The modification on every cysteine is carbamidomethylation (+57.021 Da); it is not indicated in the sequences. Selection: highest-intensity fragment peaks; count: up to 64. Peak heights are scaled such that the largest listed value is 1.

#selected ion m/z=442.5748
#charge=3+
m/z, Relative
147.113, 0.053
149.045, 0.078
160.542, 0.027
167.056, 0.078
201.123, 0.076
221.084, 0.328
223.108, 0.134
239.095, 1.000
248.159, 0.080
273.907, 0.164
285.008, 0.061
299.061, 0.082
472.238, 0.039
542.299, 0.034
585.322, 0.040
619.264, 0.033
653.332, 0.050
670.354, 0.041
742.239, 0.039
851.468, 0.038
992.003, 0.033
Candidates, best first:
  KVDELAQFFTK (strong)
PTMs: none
Chemical formula: C62H96N14O18
Share of listed intensity explained: 13%
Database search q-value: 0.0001
Observed mass: 1324.703 Da
Stretches of unproven order: K1-E4
Interpreted peaks: 147.11 -> y1; 248.16 -> y2; 472.24 -> b4; 542.30 -> y4; 585.32 -> b5; 653.33 -> y5-NH3; 670.35 -> y5

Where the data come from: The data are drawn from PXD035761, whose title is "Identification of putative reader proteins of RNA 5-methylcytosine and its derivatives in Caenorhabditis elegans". Sample organism: Caenorhabditis elegans. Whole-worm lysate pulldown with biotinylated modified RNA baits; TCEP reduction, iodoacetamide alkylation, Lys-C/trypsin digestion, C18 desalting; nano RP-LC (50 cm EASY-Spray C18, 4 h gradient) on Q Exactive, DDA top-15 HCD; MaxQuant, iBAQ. The sample: material: whole worm lysate, RNA bait pulldown; time: gravid adult; medium: NGM plates with E. coli HB101. Digestion of the proteins employed trypsin. The mass spectrometer used for acquisition was Q Exactive. Where isotope peaks gave a fragment's charge, it was converted to its singly charged m/z.